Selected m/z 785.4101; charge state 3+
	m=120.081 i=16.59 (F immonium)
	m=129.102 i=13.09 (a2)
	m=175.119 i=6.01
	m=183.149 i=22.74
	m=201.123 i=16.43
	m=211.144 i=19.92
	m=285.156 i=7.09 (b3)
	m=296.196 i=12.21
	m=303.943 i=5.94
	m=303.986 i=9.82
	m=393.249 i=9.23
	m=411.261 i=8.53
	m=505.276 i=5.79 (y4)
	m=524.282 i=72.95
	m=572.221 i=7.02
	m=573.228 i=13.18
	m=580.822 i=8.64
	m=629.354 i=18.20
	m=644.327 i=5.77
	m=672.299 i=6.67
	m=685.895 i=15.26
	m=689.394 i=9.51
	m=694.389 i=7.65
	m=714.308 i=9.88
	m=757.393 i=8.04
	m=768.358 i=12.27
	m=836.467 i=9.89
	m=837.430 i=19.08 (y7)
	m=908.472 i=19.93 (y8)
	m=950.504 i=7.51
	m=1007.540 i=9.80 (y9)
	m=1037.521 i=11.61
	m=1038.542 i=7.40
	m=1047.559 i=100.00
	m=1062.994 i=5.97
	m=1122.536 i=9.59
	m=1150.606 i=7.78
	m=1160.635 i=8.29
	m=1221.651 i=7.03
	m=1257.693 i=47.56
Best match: GVQYLN(deam)EIKDSVVAGFQWATK
How sure: 65%
Other candidates: GVQYLNEIKDSVVAGFQWATK selected as M+1 (confidence 15%); anything else (confidence 20%)

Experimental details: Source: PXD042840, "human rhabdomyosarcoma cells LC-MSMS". Origin (species): Homo sapiens. The study asks how the traditional medicine Pien Tze Huang (PZH) inhibits enterovirus A71 replication. Human rhabdomyosarcoma (RD) cells infected with EV-A71 were treated with PZH or PBS for 24 h, and whole-cell proteomes were compared by label-free quantitative proteomics. The sample: strain: RD cell line; EV-A71 strain H; material: cells; medium: DMEM with 2% FBS; treatment: EV-A71 infection + vehicle (PBS); dose: MOI 0.01; time: 24 h. Protein digestion was performed with trypsin. Measured on Q Exactive HF (HCD).